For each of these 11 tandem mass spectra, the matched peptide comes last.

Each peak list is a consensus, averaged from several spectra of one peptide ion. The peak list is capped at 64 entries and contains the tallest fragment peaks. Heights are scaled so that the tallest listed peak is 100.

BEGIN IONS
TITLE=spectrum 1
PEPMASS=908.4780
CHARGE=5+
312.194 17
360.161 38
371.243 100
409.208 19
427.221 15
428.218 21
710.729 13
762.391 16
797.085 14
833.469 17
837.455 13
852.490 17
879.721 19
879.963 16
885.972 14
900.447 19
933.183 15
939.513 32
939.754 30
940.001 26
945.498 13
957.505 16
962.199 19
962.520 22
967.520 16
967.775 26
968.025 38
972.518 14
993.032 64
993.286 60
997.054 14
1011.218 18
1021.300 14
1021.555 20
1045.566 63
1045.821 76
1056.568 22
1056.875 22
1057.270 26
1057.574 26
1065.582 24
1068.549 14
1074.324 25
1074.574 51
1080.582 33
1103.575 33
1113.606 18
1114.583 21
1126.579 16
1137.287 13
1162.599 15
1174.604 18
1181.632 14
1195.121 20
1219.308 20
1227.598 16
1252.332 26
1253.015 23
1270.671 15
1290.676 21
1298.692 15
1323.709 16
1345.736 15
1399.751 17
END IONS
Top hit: MLDPLTIVDMAVAHFSPVN(deam)DLKHLNIMITAGPTREPLDPVR
Posterior probability: 85%
Not ruled out: MLDPLTIVDMAVAHFSPVNDLKHLN(deam)IMITAGPTREPLDPVR, 5%
Too few site-determining ions to place the modification firmly.
Ions assigned, assuming the first:
* 371.24 = y3
* 997.05 = y18^2+
* 1065.58 = y19^2+
* 710.73 = y19^3+
* 933.18 = y25^3+
* 962.20 = y26^3+
* 1011.22 = y27^3+
* 1080.58 = y29^3+
* 1113.61 = y30^3+
* 1137.29 = y31^3+
* 1219.31 = y33^3+
* 1252.33 = y34^3+
* 1323.71 = y36^3+
* 360.16 = b3
* 312.19 = internal PLT
* 427.22 = internal DPLT
* 962.52 = y26^3+ M+1

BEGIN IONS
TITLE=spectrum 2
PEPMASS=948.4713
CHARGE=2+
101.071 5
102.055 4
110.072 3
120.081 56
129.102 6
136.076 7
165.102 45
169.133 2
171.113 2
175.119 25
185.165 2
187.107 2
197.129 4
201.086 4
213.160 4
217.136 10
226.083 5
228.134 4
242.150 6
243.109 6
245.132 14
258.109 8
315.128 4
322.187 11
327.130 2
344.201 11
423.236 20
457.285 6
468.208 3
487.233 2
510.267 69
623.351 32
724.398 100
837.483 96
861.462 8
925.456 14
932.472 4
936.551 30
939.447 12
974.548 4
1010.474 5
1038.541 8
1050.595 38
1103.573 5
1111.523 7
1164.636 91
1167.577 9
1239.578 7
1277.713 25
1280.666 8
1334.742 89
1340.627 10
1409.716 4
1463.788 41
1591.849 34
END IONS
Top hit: MLNQELELSLNM(ox)AFAR
Posterior probability: 90%
Not ruled out: none
Ions assigned:
* 175.12 = y1
* 925.46 = y8
* 1038.54 = y9
* 1167.58 = y10
* 1280.67 = y11
* 1409.72 = y12
* 245.13 = b2
* 487.23 = b4
* 861.46 = y8-64
* 974.55 = y9-64
* 1103.57 = y10-64
* 217.14 = a2
* 101.07 = imm. Q
* 102.06 = imm. E
* 120.08 = imm. F

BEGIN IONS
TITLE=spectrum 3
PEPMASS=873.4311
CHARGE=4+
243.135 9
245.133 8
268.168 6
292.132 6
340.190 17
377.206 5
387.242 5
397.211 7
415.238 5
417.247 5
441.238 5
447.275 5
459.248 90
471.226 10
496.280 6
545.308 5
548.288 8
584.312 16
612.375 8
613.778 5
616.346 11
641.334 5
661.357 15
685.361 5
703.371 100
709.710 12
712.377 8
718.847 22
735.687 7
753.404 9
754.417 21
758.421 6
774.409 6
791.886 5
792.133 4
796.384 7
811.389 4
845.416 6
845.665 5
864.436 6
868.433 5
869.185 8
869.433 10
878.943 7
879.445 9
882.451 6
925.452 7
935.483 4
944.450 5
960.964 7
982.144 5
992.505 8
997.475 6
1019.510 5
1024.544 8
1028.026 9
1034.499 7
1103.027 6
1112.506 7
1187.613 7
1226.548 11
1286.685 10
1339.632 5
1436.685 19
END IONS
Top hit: LPVHTIYAEYVHFADLNAPLNDDEHAQLER
Posterior probability: 99%
Not ruled out: none
Ions assigned:
* 417.25 = y3
* 545.31 = y4
* 616.35 = y5
* 753.40 = y6
* 377.21 = y6^2+
* 882.45 = y7
* 997.48 = y8
* 1112.51 = y9
* 1226.55 = y10
* 613.78 = y10^2+
* 1339.63 = y11
* 1436.69 = y12
* 718.85 = y12^2+
* 811.39 = y14^2+
* 925.45 = y16^2+
* 960.96 = y17^2+
* 1034.50 = y18^2+
* 1103.03 = y19^2+
* 735.69 = y19^3+
* 447.28 = b4
* 1024.54 = b9
* 1187.61 = b10
* 1286.69 = b11
* 712.38 = b12^2+
* 878.94 = b15^2+
* 935.48 = b16^2+
* 992.51 = b17^2+
* 1028.03 = b18^2+
* 864.44 = y7-18
* 703.37 = b12-18^2+
* 1019.51 = b18-17^2+
* 869.19 = precursor-17^4+
* 243.14 = internal LE
* 869.43 = precursor-17^4+ M+1
* 879.45 = b15^2+ M+1

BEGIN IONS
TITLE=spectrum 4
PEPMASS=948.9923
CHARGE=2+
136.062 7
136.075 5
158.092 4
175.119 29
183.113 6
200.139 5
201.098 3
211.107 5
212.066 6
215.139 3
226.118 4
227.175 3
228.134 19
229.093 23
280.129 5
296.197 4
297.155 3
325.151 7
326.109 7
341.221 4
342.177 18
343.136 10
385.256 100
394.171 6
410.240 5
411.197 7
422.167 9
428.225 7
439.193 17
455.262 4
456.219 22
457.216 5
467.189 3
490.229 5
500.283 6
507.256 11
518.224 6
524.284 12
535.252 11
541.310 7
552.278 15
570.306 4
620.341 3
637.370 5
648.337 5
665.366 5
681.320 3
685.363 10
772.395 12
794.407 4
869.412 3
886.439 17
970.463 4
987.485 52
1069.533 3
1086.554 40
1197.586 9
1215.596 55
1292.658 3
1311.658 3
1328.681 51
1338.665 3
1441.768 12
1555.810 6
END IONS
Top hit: LNNNLLEVTNSGQDPLR
Posterior probability: 99%
Not ruled out: none
Ions assigned:
* 175.12 = y1
* 385.26 = y3
* 500.28 = y4
* 685.36 = y6
* 772.40 = y7
* 886.44 = y8
* 987.49 = y9
* 1086.55 = y10
* 1215.60 = y11
* 1328.68 = y12
* 1441.77 = y13
* 1555.81 = y14
* 228.13 = b2
* 342.18 = b3
* 456.22 = b4
* 158.09 = y1-17
* 869.41 = y8-17
* 970.46 = y9-17
* 1069.53 = y10-17
* 1197.59 = y11-18
* 1311.66 = y12-17
* 211.11 = b2-17
* 325.15 = b3-17
* 439.19 = b4-17
* 552.28 = b5-17
* 665.37 = b6-17
* 794.41 = b7-17
* 200.14 = a2
* 428.23 = a4
* 201.10 = internal NN-28
* 227.18 = internal LL
* 229.09 = internal NN
* 341.22 = internal NLL
* 343.14 = internal NNN
* 455.26 = internal NNLL
* 457.22 = b4 M+1

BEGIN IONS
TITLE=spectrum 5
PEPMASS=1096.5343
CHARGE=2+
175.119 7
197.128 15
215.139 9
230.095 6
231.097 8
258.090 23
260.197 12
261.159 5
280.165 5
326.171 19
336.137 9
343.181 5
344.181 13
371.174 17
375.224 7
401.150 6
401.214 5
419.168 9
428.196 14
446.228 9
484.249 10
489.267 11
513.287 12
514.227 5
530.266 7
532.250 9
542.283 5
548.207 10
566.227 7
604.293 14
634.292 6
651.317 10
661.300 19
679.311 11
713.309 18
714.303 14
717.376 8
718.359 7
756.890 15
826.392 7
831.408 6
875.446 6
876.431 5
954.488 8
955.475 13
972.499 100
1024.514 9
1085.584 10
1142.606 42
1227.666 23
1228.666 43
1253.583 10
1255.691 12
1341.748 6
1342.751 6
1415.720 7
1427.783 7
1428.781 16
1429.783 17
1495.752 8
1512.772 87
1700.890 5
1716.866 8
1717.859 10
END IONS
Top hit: LTEMGFPC(cam)IGLPGTIDN(deam)DIK
Posterior probability: 90%
Not ruled out: none
Ions assigned:
* 260.20 = y2
* 375.22 = y3
* 718.36 = y6
* 876.43 = y8
* 1717.86 = y16
* 215.14 = b2
* 344.18 = b3
* 679.31 = b6
* 955.48 = y9-18
* 1495.75 = y14-18
* 197.13 = b2-18
* 326.17 = b3-18
* 661.30 = b6-18
* 651.32 = a6

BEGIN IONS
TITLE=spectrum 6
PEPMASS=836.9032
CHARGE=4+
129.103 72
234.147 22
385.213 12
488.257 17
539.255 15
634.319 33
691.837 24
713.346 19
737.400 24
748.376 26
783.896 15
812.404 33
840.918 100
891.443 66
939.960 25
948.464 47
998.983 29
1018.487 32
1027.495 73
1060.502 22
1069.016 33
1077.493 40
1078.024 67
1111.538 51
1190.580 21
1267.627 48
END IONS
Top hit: MKDLSSN(deam)TQALTGTNTGGAIDGVSATDRSPYSK
Posterior probability: 99%
Not ruled out: none
Ions assigned:
* 234.15 = y2
* 737.40 = y6
* 1111.54 = y10
* 1267.63 = y12
* 634.32 = y12^2+
* 691.84 = y13^2+
* 748.38 = y14^2+
* 783.90 = y15^2+
* 812.40 = y16^2+
* 840.92 = y17^2+
* 891.44 = y18^2+
* 948.46 = y19^2+
* 998.98 = y20^2+
* 1027.50 = y21^2+
* 1078.02 = y22^2+
* 488.26 = b4
* 1077.49 = b10
* 539.26 = b10^2+
* 1190.58 = b11
* 129.10 = y1-18
* 939.96 = y19-17^2+
* 1018.49 = y21-18^2+
* 1069.02 = y22-18^2+
* 385.21 = internal IDGV

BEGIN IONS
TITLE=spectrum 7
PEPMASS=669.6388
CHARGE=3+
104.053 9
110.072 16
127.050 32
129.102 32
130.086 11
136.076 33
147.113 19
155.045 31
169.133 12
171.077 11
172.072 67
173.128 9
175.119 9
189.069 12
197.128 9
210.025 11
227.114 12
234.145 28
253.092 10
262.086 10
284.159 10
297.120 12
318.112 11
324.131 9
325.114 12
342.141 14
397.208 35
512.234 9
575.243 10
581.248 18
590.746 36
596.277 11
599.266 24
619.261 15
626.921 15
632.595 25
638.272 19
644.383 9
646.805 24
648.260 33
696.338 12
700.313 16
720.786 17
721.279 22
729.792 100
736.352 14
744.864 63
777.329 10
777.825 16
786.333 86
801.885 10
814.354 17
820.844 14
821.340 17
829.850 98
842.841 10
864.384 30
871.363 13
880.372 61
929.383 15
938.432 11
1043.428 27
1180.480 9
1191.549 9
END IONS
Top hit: MGESNPVTGNTC(cam)DNVKQR
Posterior probability: 99%
Not ruled out: none
Ions assigned:
* 175.12 = y1
* 644.38 = y5
* 1191.55 = y10
* 596.28 = y10^2+
* 646.81 = y11^2+
* 696.34 = y12^2+
* 744.86 = y13^2+
* 801.89 = y14^2+
* 938.43 = y17^2+
* 189.07 = b2
* 318.11 = b3
* 736.35 = y13-17^2+
* 104.05 = imm. M

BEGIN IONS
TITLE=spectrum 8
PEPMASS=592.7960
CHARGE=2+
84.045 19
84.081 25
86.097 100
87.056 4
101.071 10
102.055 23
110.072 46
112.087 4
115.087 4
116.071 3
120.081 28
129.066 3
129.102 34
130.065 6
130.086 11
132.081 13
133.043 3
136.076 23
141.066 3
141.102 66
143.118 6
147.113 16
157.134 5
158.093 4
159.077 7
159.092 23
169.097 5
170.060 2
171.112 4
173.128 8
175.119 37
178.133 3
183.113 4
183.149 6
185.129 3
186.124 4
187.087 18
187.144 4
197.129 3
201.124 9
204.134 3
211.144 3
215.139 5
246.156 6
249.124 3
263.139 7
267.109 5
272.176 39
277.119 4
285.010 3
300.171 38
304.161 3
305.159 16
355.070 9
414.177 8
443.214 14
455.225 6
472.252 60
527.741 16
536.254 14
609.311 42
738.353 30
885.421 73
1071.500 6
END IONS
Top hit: LWFEHPAER
Posterior probability: 99%
Not ruled out: none
Ions assigned:
* 175.12 = y1
* 304.16 = y2
* 472.25 = y4
* 609.31 = y5
* 305.16 = y5^2+
* 738.35 = y6
* 885.42 = y7
* 443.21 = y7^2+
* 1071.50 = y8
* 536.25 = y8^2+
* 300.17 = b2
* 158.09 = y1-17
* 455.23 = y4-17
* 527.74 = y8-17^2+
* 272.18 = a2
* 141.10 = internal PA-28
* 169.10 = internal PA
* 249.12 = internal FE-28
* 267.11 = internal EH
* 277.12 = internal FE
* 414.18 = internal FEH
* 84.05 = imm. E-18
* 86.10 = imm. L/I
* 102.06 = imm. E
* 110.07 = imm. H
* 112.09 = imm. R-17
* 120.08 = imm. F
* 159.09 = imm. W

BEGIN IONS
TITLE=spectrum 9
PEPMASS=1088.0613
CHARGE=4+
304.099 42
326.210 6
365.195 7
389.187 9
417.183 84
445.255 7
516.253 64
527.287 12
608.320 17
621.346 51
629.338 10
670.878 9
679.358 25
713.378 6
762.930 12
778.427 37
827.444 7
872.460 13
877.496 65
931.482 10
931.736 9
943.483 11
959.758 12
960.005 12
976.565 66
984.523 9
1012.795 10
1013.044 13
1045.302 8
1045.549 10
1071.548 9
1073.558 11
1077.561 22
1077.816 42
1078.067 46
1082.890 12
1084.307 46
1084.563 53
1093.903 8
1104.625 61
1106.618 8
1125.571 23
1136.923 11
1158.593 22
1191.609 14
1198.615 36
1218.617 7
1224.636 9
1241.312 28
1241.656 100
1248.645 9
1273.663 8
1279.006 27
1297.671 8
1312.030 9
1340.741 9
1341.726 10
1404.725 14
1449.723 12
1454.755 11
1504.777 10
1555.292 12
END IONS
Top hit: (ac)-MELVLKDAQSALTVSETTFGRDFNEALVHQVVVAYAAGAR
Posterior probability: 90%
Not ruled out: none
Ions assigned:
* 445.26 = y5
* 608.32 = y6
* 679.36 = y7
* 778.43 = y8
* 877.50 = y9
* 976.57 = y10
* 1104.63 = y11
* 621.35 = y12^2+
* 670.88 = y13^2+
* 1404.73 = y26^2+
* 1504.78 = y28^2+
* 1093.90 = y31^3+
* 1198.62 = y34^3+
* 1241.31 = y35^3+
* 1279.01 = y36^3+
* 1312.03 = y37^3+
* 1341.73 = b12
* 713.38 = b13-17^2+
* 1073.56 = b20-18^2+
* 365.20 = internal VHQ
* 1241.66 = y35^3+ M+1

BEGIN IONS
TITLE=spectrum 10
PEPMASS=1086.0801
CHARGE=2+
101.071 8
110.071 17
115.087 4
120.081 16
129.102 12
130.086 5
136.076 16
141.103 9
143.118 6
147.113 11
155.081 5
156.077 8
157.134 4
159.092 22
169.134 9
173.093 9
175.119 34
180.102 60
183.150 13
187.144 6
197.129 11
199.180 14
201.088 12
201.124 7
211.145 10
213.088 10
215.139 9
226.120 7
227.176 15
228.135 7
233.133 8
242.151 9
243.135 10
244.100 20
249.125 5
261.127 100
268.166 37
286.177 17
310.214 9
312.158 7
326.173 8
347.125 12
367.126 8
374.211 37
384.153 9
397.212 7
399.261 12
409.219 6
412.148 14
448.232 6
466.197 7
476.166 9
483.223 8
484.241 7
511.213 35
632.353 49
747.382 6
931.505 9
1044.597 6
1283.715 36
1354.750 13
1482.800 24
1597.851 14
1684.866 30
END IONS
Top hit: LM(ox)IISN(deam)GAAPAALALDALWSR
Posterior probability: 99%
Not ruled out: none
Ions assigned:
* 175.12 = y1
* 448.23 = y3
* 632.35 = y5
* 747.38 = y6
* 931.51 = y8
* 1044.60 = y9
* 1283.72 = y12
* 1354.75 = y13
* 1482.80 = y15
* 1597.85 = y16
* 1684.87 = y17
* 261.13 = b2
* 374.21 = b3
* 197.13 = b2-64
* 310.21 = b3-64
* 233.13 = a2
* 199.18 = internal II-28
* 201.12 = internal IS
* 227.18 = internal II
* 159.09 = imm. W

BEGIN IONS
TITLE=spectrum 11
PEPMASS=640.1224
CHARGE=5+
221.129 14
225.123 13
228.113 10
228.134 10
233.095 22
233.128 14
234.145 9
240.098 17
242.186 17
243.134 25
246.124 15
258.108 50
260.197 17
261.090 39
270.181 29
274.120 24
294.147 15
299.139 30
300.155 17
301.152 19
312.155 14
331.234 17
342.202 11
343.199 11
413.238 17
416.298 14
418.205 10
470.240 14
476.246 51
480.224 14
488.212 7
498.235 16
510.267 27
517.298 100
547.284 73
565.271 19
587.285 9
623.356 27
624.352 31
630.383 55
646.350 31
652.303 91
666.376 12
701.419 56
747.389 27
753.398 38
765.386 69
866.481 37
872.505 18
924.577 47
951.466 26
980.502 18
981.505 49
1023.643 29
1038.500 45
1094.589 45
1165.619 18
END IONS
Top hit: MEINVKGDLYIDDHHTVEDTGLALGEALK
Posterior probability: 90%
Not ruled out: none
Ions assigned:
* 260.20 = y2
* 331.23 = y3
* 517.30 = y5
* 630.38 = y6
* 701.42 = y7
* 261.09 = b2
* 488.21 = b4
* 587.29 = b5
* 242.19 = y2-18
* 233.10 = a2
* 240.10 = internal GEA-18
* 258.11 = internal GEA
* 300.16 = internal LGE
* 301.15 = internal KGD
* 343.20 = internal TGLA

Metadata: The sample was taken from Escherichia coli. Precursor fragmentation: HCD.